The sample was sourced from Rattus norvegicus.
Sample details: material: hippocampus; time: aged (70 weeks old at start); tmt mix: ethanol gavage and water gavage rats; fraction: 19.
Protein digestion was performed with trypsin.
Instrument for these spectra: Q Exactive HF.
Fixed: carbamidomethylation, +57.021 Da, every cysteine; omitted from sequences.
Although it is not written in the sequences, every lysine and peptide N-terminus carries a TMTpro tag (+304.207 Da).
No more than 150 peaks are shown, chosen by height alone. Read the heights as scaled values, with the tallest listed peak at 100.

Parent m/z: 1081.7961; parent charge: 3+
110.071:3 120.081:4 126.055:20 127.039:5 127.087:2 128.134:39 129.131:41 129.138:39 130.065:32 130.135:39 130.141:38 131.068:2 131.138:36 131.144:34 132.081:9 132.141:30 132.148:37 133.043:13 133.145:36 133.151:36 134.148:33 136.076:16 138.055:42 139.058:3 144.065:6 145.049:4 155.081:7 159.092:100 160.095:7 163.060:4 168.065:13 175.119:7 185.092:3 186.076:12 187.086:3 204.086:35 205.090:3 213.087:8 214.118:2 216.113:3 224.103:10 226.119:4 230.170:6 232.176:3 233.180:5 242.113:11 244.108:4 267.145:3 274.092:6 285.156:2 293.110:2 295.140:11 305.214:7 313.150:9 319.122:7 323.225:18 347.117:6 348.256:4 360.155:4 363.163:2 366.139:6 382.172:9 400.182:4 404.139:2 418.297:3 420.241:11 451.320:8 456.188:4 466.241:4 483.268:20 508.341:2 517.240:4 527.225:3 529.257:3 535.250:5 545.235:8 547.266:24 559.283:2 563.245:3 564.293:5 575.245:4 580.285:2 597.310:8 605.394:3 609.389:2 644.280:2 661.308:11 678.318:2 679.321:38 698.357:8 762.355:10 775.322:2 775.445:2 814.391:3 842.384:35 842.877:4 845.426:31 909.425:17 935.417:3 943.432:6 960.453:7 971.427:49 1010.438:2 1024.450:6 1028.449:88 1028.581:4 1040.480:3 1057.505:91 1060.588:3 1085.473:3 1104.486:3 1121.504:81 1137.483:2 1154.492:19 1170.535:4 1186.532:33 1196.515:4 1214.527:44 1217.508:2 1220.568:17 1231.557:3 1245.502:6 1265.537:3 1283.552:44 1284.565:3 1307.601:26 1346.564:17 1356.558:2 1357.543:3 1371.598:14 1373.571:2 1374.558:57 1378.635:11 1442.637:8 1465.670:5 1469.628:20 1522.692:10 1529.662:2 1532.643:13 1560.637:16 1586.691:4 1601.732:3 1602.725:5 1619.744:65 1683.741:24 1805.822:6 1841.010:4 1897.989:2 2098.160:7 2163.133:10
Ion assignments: [(175.119, "y1"), (547.266, "y4"), (661.308, "y5"), (762.355, "y6"), (909.425, "y7"), (1024.450, "y8"), (1121.504, "y9"), (1371.598, "y11"), (1442.637, "y12"), (1529.662, "y13"), (1586.691, "y14"), (1683.741, "y15"), (935.417, "y16^2+"), (420.241, "b1"), (564.293, "b3"), (679.321, "b4"), (842.384, "b5"), (971.427, "b6"), (1028.449, "b7"), (1214.527, "b8"), (1374.558, "b9"), (1560.637, "b10"), (483.268, "y4-CH4SO"), (529.257, "y4-H2O"), (597.310, "y5-CH4SO"), (644.280, "y5-NH3"), (698.357, "y6-CH4SO"), (845.426, "y7-CH4SO"), (960.453, "y8-CH4SO"), (1057.505, "y9-CH4SO"), (1104.486, "y9-NH3"), (1220.568, "y10-CH4SO"), (1307.601, "y11-CH4SO"), (1378.635, "y12-CH4SO"), (1465.670, "y13-CH4SO"), (1522.692, "y14-CH4SO"), (1619.744, "y15-CH4SO"), (1805.822, "y16-CH4SO"), (1010.438, "b7-H2O"), (1196.515, "b8-H2O"), (1356.558, "b9-H2O"), (814.391, "a5"), (943.432, "a6"), (1186.532, "a8"), (1346.564, "a9"), (1532.643, "a10"), (127.087, "int. PG-CO"), (155.081, "int. PG"), (185.092, "int. PD-CO"), (213.087, "int. PD"), (216.113, "int. GW-CO"), (224.103, "int. PGS-H2O"), (226.119, "int. PQ"), (242.113, "int. PGS"), (244.108, "int. GW"), (293.110, "int. YE"), (295.140, "int. TNP-H2O"), (313.150, "int. TNP"), (319.122, "int. WC-CO"), (347.117, "int. WC"), (360.155, "int. PDF"), (363.163, "int. FTN"), (400.182, "int. PGSAS"), (404.139, "int. GWC"), (563.245, "int. PGSASY"), (575.245, "int. PDFTN"), (120.081, "immonium F"), (133.043, "immonium C(cam)"), (136.076, "immonium Y"), (159.092, "immonium W"), (305.214, "whole tag"), (128.134, "tag reporter"), (129.131, "tag reporter"), (129.138, "tag reporter"), (130.135, "tag reporter"), (130.141, "tag reporter"), (131.138, "tag reporter"), (131.144, "tag reporter"), (132.141, "tag reporter"), (132.148, "tag reporter"), (133.145, "tag reporter"), (133.151, "tag reporter"), (134.148, "tag reporter"), (160.095, "immonium W isotope")]
Peptide: DGSDYEGWCWPGSASYPDFTNPQM[Oxidation]R
ID confidence: very strong
Mods: oxidation on M24 | Formula: C136[13C]7H196N34[15N]2O47S2 | Monoisotopic mass: 3242.3671 Da | Explained intensity: 78% | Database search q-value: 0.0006 | Measured neutral mass: 3242.366 Da